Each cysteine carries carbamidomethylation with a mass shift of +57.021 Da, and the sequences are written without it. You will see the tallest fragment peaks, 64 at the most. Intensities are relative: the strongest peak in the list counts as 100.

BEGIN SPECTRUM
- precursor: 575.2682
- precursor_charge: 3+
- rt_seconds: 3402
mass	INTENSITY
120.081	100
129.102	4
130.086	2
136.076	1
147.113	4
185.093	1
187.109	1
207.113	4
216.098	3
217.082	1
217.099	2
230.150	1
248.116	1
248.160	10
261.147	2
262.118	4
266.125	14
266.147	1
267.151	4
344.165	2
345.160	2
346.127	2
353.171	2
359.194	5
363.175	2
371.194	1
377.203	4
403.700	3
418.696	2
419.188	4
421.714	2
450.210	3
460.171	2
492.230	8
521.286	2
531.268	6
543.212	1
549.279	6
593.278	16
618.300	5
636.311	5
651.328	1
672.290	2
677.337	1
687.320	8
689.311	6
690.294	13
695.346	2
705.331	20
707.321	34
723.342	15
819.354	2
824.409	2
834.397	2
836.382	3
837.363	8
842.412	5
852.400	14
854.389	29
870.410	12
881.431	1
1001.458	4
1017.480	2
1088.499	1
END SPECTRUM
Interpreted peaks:
147.113: y1
248.160: y2
377.203: y3
492.230: y4
593.278: y5
707.321: y6
854.389: y7
1001.458: y8
1088.499: y9
266.125: b3
363.175: b4
450.210: b5
549.279: b6
636.311: b7
723.342: b8
870.410: b9
1017.480: b10
129.102: y1-18
130.086: y1-17
230.150: y2-18
359.194: y3-18
689.311: y6-18
690.294: y6-17
836.382: y7-18
837.363: y7-17
418.696: y7-18^2+
419.188: y7-17^2+
248.116: b3-18
531.268: b6-18
618.300: b7-18
705.331: b8-18
353.171: b8-18^2+
852.400: b9-18
521.286: a6
695.346: a8
842.412: a9
185.093: internal-PS
187.109: internal-SV
216.098: internal-NT
217.082: internal-TD
262.118: internal-FN
346.127: internal-TDE
371.194: internal-PSVS
460.171: internal-NTDE
120.081: imm F
Assignment: AGHPSVSSFFNTDETK
Match probability: 99%
Not ruled out: none
Molecular formula: C75H110N20O27
Monoisotopic mass: 1722.7849 Da
Mass error: -1.3 ppm
Share of listed intensity explained: 90%
Bond coverage: 13 of 15
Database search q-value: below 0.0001
Residues the ladder does not order: A1-H3

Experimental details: The sample material stems from Methylocystis hydrogenophila. Conditions of this sample: strain: SC2; material: cells. The proteins underwent trypsin digestion. Spectra from Q Exactive.